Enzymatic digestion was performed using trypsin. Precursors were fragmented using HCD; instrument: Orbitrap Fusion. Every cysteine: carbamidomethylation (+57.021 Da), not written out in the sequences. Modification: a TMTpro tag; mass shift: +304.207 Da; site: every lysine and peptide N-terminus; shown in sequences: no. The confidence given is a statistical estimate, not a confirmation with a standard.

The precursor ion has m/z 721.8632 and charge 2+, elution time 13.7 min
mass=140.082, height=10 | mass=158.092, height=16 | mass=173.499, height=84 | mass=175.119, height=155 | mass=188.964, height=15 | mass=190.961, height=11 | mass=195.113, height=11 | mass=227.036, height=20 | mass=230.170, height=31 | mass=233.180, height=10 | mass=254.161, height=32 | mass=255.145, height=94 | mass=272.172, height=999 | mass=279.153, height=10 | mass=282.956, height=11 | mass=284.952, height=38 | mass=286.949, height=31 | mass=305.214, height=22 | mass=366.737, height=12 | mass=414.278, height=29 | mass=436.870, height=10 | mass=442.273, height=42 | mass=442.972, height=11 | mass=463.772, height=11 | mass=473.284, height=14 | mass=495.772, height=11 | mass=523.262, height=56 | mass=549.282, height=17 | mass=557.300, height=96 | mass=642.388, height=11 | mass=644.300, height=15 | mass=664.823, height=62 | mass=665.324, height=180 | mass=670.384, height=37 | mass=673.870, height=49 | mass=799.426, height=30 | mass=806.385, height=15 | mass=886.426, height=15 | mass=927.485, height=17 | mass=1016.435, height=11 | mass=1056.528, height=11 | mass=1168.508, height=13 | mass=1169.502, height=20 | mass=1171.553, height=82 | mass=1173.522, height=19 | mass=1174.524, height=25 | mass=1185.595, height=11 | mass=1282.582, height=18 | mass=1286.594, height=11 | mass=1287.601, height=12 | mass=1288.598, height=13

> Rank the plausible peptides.
HDIEQEDPR, probability 0.99

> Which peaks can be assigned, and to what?
158.09 (y1-NH3); 175.12 (y1); 254.16 (y2-H2O); 255.15 (y2-NH3); 272.17 (y2); 305.21 (cleaved tag); 414.28 (a1); 442.27 (b1); 557.30 (b2); 642.39 (a3); 644.30 (y5); 670.38 (b3); 799.43 (b4); 886.43 (y7); 927.49 (b5); 1056.53 (b6); 1171.55 (b7)